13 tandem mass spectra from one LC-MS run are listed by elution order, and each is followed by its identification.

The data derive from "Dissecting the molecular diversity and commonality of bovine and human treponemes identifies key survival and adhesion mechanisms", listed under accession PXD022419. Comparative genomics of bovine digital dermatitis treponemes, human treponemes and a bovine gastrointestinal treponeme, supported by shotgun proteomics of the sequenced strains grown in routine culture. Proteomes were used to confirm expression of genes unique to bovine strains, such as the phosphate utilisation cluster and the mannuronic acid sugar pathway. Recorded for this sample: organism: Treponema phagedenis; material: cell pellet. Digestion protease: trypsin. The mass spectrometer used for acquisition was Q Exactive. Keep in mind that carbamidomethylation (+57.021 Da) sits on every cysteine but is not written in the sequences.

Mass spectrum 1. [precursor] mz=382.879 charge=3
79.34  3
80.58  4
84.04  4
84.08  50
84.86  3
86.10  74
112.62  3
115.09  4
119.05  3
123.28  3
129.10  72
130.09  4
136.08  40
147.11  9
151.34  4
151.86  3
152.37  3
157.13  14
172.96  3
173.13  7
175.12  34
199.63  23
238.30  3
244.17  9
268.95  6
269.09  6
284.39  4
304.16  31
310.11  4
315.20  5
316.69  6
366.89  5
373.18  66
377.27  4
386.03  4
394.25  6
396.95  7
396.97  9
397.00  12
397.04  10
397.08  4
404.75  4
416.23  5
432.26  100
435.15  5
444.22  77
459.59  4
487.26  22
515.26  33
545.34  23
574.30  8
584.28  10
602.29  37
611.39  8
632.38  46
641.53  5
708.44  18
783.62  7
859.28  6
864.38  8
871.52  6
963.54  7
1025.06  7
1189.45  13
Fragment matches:
432.26,y3
444.22,b4
86.10,imm. L/I
373.18,b3
84.08,imm. K-NH3
632.38,y5
602.29,b6
175.12,y1
515.26,b5
304.16,y2
545.34,y4
487.26,a5
584.28,b6-H2O
574.30,a6
316.69,y5 2+
416.23,a4
84.04,imm. E-H2O
Shortlist:
1. RTDAASLKER, probability 99%
Observed mass: 1145.615 Da

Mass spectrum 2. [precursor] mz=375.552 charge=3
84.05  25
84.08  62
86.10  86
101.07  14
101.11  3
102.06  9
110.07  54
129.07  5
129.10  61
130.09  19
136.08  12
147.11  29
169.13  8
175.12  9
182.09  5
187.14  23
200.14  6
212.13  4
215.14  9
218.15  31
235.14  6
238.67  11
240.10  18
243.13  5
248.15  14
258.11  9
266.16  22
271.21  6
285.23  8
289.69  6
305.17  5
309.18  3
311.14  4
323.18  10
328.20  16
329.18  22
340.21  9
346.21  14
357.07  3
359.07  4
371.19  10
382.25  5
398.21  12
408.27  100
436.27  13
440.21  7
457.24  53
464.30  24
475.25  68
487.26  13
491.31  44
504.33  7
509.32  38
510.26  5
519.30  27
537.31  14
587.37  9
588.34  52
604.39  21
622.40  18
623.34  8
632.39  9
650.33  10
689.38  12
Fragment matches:
408.27,a4
86.10,imm. L/I
475.25,y4
84.08,imm. K-NH3
129.10,y1-H2O
110.07,imm. H
457.24,y4-H2O
588.34,y5
509.32,a5
218.15,y2
147.11,y1
519.30,b5-H2O
84.05,imm. E-H2O
187.14,int. IT-CO
329.18,y3-NH3
266.16,b2
130.09,y1-NH3
240.10,int. EQ-H2O
328.20,y3-H2O
248.15,b2-H2O
101.07,imm. Q
537.31,b5
346.21,y3
436.27,b4
689.38,y6
371.19,int. LEQ
323.18,b3
215.14,int. IT
102.06,imm. E
632.39,b6-H2O
258.11,int. EQ
200.14,y2-H2O
305.17,b3-H2O
243.13,int. LE
101.11,imm. K
Shortlist:
1. HKGITLEQAK, probability 99%
Observed mass: 1123.634 Da

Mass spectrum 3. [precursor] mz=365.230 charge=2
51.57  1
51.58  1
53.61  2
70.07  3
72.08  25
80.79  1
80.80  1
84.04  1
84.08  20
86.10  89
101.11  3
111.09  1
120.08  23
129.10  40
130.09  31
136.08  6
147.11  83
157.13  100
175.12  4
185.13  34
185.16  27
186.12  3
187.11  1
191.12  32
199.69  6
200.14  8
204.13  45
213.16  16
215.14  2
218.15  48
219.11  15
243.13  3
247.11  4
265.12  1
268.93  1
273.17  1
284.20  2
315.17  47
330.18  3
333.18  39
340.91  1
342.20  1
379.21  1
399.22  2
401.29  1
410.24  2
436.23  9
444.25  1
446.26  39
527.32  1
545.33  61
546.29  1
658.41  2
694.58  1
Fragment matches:
157.13,a2
86.10,imm. L/I
147.11,y1
545.33,y5
315.17,y3-H2O
204.13,y2
129.10,y1-H2O
446.26,y4
333.18,y3
185.13,b2
130.09,y1-NH3
185.16,int. LV-CO
72.08,imm. V
84.08,imm. K-NH3
213.16,int. LV
101.11,imm. K
243.13,int. IE
186.12,y2-H2O
215.14,int. IE-CO
658.41,y6
284.20,b3
399.22,int. VIEG
187.11,y2-NH3
342.20,int. VIE
527.32,y5-H2O
84.04,imm. E-H2O
273.17,y5 2+
Shortlist:
1. ALVIEGK, probability 99%
Observed mass: 728.445 Da

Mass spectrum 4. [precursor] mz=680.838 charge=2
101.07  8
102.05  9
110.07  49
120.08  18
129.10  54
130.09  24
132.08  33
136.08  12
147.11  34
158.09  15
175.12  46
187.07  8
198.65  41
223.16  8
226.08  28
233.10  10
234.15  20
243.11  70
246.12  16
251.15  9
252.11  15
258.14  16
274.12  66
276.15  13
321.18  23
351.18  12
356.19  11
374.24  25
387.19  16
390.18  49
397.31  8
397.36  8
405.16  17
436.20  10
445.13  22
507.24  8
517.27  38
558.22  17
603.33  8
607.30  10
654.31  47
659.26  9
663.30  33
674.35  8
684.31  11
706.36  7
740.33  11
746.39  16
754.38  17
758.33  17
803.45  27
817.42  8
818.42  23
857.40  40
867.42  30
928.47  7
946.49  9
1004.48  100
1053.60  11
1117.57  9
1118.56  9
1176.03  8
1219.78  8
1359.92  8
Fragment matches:
129.10,y1-H2O
110.07,imm. H
857.40,b7
147.11,y1
803.45,y7
130.09,y1-NH3
445.13,b3
558.22,b4
758.33,b6
258.14,y2-H2O
387.19,y3-H2O
276.15,y2
1053.60,y9
740.33,b6-H2O
659.26,b5
102.05,imm. E
603.33,y5
Shortlist:
1. M[Oxidation]CHITVVVEEK, probability 95%
Observed mass: 1359.661 Da
Apparently also in the isolation window: NQIHNVFADSSK, charge 2, m/z 680.34; its peaks: y2 234.15, b2 243.11, y3 321.18, b3 356.19, y4 436.20, y5 507.24, y6 654.31, b6 706.36, y8 867.42, y9 1004.48

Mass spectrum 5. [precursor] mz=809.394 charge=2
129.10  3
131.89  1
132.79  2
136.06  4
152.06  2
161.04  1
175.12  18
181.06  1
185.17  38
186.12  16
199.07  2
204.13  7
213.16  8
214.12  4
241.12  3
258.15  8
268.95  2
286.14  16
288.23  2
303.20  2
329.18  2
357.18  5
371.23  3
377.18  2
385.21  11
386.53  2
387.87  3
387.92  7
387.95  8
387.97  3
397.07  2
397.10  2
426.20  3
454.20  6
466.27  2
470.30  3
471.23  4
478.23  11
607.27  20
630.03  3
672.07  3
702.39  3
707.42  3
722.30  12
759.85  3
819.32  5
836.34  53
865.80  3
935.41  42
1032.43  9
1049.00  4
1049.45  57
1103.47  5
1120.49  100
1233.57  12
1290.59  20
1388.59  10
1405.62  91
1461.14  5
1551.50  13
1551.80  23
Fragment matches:
1120.49,y10
1405.62,y13
1049.45,y9
836.34,y7
935.41,y8
185.17,a2
607.27,y5
1290.59,y12
175.12,y1
286.14,int. IDG
186.12,int. NV-CO
1233.57,y11
722.30,y6
385.21,b4
478.23,y4
1388.59,y13-NH3
1032.43,y9-NH3
213.16,b2
819.32,y7-NH3
1103.47,y10-NH3
357.18,int. DGIA
214.12,int. NV
759.85,y14 2+
377.18,y3
Shortlist:
1. VIDGIANVNDETSDR, probability 99%
Observed mass: 1616.773 Da

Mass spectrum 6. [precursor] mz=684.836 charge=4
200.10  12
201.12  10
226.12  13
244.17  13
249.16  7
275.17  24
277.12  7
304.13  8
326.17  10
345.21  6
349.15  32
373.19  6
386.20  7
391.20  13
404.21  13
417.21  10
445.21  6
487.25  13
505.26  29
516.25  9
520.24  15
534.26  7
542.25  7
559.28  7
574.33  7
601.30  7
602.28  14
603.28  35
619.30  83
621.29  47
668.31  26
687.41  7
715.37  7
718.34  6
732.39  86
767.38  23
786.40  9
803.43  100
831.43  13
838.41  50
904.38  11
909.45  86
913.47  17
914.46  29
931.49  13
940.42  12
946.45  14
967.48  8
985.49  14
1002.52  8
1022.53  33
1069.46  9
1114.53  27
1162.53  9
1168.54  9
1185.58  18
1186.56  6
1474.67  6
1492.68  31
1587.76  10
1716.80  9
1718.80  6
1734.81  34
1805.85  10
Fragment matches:
803.43,y8
732.39,y7
619.30,y6
621.29,b5
603.28,b5-H2O
1734.81,b15
1492.68,b13
914.46,y9-NH3
505.26,y5
275.17,y3
913.47,y9-H2O
520.24,b4
946.45,b8
602.28,y6-NH3
985.49,y10-NH3
931.49,y9
391.20,b3
487.25,y5-H2O
404.21,y4
831.43,b7
226.12,b2-H2O
200.10,int. AQ
1805.85,b16
1587.76,b14-H2O
201.12,y2-NH3
326.17,int. PID
786.40,y8-NH3
1162.53,b10
1716.80,b15-H2O
1002.52,y10
715.37,y7-NH3
386.20,y4-H2O
601.30,y6-H2O
542.25,int. PIDTD
277.12,int. FE
718.34,b6
1474.67,b13-H2O
373.19,b3-H2O
Shortlist:
1. DKFETPIDTDKSDLEAQALNTEGAK, probability 99%
Observed mass: 2735.315 Da

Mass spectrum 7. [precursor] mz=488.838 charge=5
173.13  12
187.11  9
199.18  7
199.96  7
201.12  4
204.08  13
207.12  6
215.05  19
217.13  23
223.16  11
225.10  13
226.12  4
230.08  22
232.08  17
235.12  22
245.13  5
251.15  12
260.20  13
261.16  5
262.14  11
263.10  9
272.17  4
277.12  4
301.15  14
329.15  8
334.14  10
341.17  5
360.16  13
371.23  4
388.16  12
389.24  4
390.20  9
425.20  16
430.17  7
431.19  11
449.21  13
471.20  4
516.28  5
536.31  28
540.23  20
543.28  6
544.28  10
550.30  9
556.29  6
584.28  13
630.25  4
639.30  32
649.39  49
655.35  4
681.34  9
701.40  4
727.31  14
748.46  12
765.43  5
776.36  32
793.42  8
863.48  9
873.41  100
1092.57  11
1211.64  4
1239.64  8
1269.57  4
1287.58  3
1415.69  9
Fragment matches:
873.41,y7
776.36,y6
639.30,y5
540.23,y4
232.08,b2
425.20,y3
727.31,int. PHVDYD
449.21,int. PHVD
204.08,a2
360.16,int. PFD
431.19,int. PFDA
262.14,y2
544.28,int. PFDAI
334.14,int. FDA
1415.69,y12
681.34,int. PFDAIH
371.23,int. IKE
1269.57,y11-H2O
1287.58,y11
Shortlist:
1. ACPFDAIHIKEDGLPHVDYDK, probability 90%
Observed mass: 2439.154 Da
Apparently also in the isolation window: GGDVIFEIK, charge 2, m/z 489.27; its peaks: b3 230.08, y2 260.20, b4 329.15, y3 389.24, y4 536.31, y5 649.39, y6 748.46

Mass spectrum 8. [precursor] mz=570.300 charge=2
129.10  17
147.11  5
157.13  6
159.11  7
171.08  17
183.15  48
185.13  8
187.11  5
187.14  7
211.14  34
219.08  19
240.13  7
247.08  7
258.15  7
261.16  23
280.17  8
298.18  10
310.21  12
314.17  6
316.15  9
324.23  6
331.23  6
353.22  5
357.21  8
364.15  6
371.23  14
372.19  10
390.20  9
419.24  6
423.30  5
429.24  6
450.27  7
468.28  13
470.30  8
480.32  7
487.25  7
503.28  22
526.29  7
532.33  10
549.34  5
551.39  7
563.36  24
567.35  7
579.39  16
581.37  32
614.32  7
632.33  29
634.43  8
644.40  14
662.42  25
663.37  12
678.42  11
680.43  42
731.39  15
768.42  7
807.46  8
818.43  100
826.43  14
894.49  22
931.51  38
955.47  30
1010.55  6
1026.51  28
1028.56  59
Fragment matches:
955.47,y7
1026.51,y8
826.43,y6
663.37,y5
532.33,y4
185.13,b2
314.17,b3
157.13,a2
419.24,y3
Shortlist:
1. IAEYMLFPR, probability 90%
Observed mass: 1138.585 Da
Apparently also in the isolation window: EKLPLVPLSVELENK, charge 3, m/z 570.00; its peaks: y1 147.11, b2 258.15, y2 261.16, b3 371.23, y3 390.20, b4 468.28, y4 503.28, b5 581.37, y5 632.33, b6 680.43, y6 731.39, y7 818.43, y8 931.51, y9 1028.56

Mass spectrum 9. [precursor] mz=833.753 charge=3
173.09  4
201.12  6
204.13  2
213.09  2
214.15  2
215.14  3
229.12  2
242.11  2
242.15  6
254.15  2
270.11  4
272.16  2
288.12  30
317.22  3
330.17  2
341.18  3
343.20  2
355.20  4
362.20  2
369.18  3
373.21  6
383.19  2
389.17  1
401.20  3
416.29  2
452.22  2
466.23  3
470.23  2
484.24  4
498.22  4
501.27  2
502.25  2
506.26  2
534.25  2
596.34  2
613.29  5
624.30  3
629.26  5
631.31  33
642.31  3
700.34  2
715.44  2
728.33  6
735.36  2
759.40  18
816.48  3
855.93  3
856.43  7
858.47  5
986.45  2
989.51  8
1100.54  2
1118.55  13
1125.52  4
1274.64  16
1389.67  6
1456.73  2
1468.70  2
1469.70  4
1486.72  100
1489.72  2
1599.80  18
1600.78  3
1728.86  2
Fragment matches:
816.48,y8
317.22,y3
416.29,y4
204.13,y2
715.44,y7
1456.73,y13
506.26,b4
Shortlist:
1. YDKVDATHLSDFYQTEGIVLGK, probability 90%
Observed mass: 2498.237 Da

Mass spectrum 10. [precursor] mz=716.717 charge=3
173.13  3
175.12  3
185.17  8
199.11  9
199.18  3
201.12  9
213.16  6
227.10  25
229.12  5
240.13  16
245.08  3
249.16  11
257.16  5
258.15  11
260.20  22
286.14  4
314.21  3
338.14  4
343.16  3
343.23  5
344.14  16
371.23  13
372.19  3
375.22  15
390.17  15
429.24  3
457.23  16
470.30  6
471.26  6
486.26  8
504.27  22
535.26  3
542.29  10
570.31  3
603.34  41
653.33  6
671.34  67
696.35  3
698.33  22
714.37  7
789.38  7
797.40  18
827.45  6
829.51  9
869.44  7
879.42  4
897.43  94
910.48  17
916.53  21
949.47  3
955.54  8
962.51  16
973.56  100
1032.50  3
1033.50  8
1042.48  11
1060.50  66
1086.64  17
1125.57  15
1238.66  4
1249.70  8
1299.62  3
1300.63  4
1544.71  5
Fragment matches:
671.34,y11-NH3 2+
698.33,y5
797.40,y6
910.48,y7
962.51,b10
1125.57,b11
1238.66,b12
175.12,y1
535.26,y4
Shortlist:
1. AAIAVHNLGDYLLVYCVTR, probability 90%
Observed mass: 2147.129 Da
Apparently also in the isolation window: KQDVAEPEYIGSLIVEDIK, charge 3, m/z 716.05; its peaks: b2 257.16, y2 260.20, b3 372.19, y3 375.22, b4 471.26, y4 504.27, b5 542.29, y5 603.34, y7 829.51, b8 897.43, y8 916.53, y9 973.56, b9 1060.50, y10 1086.64, y11 1249.70

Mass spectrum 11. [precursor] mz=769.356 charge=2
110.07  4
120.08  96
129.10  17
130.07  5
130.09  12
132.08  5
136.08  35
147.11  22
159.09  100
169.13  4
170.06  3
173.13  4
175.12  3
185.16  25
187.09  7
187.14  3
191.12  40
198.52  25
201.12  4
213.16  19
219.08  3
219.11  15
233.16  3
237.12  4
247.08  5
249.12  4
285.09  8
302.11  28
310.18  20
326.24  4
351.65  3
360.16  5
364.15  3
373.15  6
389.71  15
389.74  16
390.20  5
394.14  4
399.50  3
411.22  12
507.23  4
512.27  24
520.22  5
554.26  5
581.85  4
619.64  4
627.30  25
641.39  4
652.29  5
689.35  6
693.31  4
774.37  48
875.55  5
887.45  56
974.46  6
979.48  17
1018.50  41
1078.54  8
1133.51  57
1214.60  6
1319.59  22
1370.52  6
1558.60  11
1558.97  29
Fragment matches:
159.09,imm. W
120.08,imm. F
1133.51,y9
887.45,y7
774.37,y6
1018.50,y8
191.12,a2
136.08,imm. Y
302.11,int. WD
627.30,y5
512.27,y4
1319.59,y10
147.11,y1
310.18,y2
129.10,y1-H2O
219.11,b2
130.09,y1-NH3
411.22,y3
373.15,int. AWD
520.22,b4
360.16,int. DML
247.08,int. DM
507.23,int. DMLF
219.08,int. DM-CO
364.15,int. FDT
Shortlist:
1. FAWDMLFDTTYK, probability 99%
Observed mass: 1536.697 Da

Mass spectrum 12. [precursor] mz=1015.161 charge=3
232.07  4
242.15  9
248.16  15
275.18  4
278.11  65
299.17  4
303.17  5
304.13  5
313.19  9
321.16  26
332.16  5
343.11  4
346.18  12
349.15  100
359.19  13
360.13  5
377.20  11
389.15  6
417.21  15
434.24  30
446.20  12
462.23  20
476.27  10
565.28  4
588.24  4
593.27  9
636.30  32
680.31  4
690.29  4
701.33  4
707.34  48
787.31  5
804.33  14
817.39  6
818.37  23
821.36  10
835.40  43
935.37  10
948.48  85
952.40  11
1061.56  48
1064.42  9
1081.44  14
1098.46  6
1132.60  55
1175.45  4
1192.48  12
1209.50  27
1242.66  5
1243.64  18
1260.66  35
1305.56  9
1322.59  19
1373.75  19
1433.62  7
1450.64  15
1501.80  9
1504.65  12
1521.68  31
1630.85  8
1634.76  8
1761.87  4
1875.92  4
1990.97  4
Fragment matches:
349.15,b4
948.48,y8
278.11,b3
1132.60,y10
1061.56,y9
707.34,y6
835.40,y7
1260.66,y11
636.30,y5
434.24,a5
321.16,a4
818.37,y7-NH3
462.23,b5
1373.75,y12
1243.64,y11-NH3
248.16,y2
359.19,y3-H2O
446.20,int. PAYN
377.20,y3
476.27,y4
242.15,int. QL
593.27,int. PAYNF
1501.80,y13
313.19,int. LQA
1630.85,y14
817.39,y7-H2O
389.15,int. MEQ
360.13,int. NNM
1242.66,y11-H2O
332.16,int. PAY
1875.92,y16
232.07,int. AC
Shortlist:
1. GGYAIPAYNFNNMEQLQAIIQACVETK, probability 99%
Observed mass: 3042.461 Da

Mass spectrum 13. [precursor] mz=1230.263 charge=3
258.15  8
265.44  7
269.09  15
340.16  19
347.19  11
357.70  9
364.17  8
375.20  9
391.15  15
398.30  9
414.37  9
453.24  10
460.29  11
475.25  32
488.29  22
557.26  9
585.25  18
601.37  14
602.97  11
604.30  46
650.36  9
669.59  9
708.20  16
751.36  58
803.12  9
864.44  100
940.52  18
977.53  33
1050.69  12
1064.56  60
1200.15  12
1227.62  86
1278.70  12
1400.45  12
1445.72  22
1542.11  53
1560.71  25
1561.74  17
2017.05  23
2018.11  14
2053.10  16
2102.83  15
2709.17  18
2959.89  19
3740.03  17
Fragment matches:
864.44,y7
1227.62,y10
1064.56,y9
751.36,y6
604.30,y5
977.53,y8
475.25,y4
1560.71,y13
1445.72,b13
488.29,int. LLNF
340.16,int. PQN
585.25,int. PTEQE
940.52,b8
601.37,b5
347.19,y3
375.20,int. LNF
258.15,y2-H2O
Shortlist:
1. ILLNFPQNPSGYTPTEQEVDSMYSILFEQAEK, probability 90%
Observed mass: 3687.767 Da